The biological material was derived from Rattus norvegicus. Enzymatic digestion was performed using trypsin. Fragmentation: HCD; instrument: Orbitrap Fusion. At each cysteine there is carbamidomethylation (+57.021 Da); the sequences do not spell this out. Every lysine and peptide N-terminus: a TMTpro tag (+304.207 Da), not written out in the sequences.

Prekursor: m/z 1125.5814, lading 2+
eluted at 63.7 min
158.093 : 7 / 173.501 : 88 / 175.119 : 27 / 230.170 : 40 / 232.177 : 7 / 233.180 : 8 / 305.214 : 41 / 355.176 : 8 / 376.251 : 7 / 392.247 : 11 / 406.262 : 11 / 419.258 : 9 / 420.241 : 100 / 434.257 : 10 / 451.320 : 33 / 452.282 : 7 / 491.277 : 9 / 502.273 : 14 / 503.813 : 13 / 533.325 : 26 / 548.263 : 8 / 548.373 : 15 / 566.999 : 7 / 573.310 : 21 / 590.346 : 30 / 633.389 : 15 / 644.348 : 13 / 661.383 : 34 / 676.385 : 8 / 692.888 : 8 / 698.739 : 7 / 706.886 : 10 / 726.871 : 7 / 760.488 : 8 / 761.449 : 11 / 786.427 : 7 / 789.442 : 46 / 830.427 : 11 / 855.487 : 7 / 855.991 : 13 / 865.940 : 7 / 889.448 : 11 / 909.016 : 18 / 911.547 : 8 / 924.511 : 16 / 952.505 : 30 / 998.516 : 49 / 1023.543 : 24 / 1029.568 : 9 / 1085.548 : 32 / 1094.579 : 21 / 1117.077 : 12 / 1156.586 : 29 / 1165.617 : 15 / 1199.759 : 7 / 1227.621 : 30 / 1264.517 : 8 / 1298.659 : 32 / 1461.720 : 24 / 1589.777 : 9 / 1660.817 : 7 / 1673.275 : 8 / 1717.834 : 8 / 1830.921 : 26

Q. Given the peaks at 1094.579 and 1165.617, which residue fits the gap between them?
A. The gap comes to 71.038. The residue that fits is alanine (A), residue mass 71.037.

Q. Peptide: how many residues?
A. 19 residues long.

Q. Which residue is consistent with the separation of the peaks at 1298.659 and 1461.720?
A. The spacing comes out at 163.061. That corresponds to tyrosine (Y), residue mass 163.063.

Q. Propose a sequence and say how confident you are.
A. DLGAQYAAASPAWAAAQQR
Conf.: 0.99

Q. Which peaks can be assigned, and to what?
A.
- y1, 175.119
- y4, 502.273
- y5, 573.310
- y6, 644.348
- y7, 830.427
- y9, 998.516
- y10, 1085.548
- y11, 1156.586
- y12, 1227.621
- y13, 1298.659
- y14, 1461.720
- y15, 1589.777
- y16, 1660.817
- y17, 1717.834
- y18, 1830.921
- b1, 420.241
- b2, 533.325
- b3, 590.346
- b4, 661.383
- b5, 789.442
- b6, 952.505
- b7, 1023.543
- b8, 1094.579
- b9, 1165.617
- y1-17, 158.093
- a1, 392.247
- a4, 633.389
- a5, 761.449
- a6, 924.511
- precursor-17^2, 1117.077
- internal PAW, 355.176
- whole tag, 305.214

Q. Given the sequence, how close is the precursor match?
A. Theoretical m/z = 1125.5830, thus error = -1.4 ppm.

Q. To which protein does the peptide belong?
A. AT-rich interaction domain 1B (Arid1b, A0ABK0M6J6), residues 554 to 572.